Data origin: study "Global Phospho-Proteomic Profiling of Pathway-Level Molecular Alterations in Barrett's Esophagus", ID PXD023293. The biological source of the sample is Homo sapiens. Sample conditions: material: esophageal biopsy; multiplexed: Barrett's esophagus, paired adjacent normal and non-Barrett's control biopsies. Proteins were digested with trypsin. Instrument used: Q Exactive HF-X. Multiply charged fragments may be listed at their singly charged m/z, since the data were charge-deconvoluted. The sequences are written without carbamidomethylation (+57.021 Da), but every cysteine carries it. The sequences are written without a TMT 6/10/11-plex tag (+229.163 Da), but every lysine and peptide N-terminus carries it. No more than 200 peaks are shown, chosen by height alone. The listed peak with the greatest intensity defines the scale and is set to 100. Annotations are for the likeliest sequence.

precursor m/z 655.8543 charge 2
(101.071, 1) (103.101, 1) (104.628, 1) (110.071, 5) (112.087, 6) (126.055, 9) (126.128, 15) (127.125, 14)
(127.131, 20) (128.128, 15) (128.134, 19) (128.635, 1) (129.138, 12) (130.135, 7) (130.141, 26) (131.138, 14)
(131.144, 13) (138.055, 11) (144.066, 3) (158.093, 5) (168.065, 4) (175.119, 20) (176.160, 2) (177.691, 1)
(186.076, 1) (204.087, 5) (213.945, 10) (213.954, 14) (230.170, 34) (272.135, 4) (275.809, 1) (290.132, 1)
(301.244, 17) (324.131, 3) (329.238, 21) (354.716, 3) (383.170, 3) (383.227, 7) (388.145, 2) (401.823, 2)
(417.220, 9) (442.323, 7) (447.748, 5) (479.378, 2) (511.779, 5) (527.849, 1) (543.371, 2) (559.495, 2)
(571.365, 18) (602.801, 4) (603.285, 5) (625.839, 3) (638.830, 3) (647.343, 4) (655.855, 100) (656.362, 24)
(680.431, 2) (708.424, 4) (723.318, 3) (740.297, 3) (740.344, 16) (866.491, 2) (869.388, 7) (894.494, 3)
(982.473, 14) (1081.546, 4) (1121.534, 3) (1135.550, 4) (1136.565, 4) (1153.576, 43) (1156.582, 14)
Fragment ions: 175.119: y1; 417.220: y3; 603.285: y5; 740.344: y6; 869.388: y7; 982.473: y8; 329.238: b1; 442.323: b2; 571.365: b3; 708.424: b4; 354.716: b4^2; 383.227: b5^2; 894.494: b6; 447.748: b6^2; 511.779: b7^2; 158.093: y1-NH3; 272.135: y2-NH3; 723.318: y6-NH3; 301.244: a1; 543.371: a3; 680.431: a4; 866.491: a6; 647.343: prec-NH3^2; 655.855: prec^2; 324.131: internal EHG; 101.071: Q immonium; 110.071: H immonium; 112.087: R-NH3 immonium; 230.170: intact tag; 126.128: reporter; 127.125: reporter; 127.131: reporter; 128.128: reporter; 128.134: reporter; 129.138: reporter; 130.135: reporter; 130.141: reporter; 131.138: reporter; 131.144: reporter; 656.362: prec^2 iso1
Plausible peptides: {"VIEHGEQNR": "almost certain, 99%"}
Molecular formula: C52[13C]4H92N17[15N]O18; Theoretical neutral mass: 1309.6942 Da; Precursor mass error: -0.1 ppm; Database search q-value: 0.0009; Protein match: Rho GTPase-activating protein 27 (ARHGAP27, Q6ZUM4); Location: 832-840; Organism: Homo sapiens; Observed mass: 1309.694 Da; Residues whose order the peaks leave open: none